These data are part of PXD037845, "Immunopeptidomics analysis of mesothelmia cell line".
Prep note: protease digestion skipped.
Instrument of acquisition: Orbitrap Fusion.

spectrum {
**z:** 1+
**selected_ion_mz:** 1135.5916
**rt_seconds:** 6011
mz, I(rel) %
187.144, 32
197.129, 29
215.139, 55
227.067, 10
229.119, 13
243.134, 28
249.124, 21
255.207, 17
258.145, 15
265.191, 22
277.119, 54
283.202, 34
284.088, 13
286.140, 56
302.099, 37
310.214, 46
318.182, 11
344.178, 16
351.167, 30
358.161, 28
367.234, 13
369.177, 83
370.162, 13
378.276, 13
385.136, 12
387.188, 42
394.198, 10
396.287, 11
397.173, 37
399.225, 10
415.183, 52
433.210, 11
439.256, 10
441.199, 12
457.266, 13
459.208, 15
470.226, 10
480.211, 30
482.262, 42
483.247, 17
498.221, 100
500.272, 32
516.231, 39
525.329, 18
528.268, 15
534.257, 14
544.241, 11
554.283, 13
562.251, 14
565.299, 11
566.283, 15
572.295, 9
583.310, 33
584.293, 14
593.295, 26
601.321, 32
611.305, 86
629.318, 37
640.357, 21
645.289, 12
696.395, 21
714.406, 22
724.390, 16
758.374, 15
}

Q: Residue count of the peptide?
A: It has 10 residues.

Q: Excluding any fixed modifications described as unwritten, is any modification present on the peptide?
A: Nope.

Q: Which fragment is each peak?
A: y3 at 394.198, b2 at 215.139, b4 at 457.266, b5 at 572.295, b6 at 629.318, y2-H2O at 229.119, b5-H2O at 554.283, b6-H2O at 611.305, b7-H2O at 724.390, a2 at 187.144, a6 at 601.321

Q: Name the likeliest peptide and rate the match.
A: LTIEDGIFEV [99%]

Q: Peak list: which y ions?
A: y3.

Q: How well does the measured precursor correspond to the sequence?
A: The theoretical m/z is 1135.5881, which gives an error of +3.1 ppm.

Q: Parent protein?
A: Heat shock-related 70 kDa protein 2 (HSPA2, P54652), residues 213 to 222 (not unique: other genes encoding it, 1).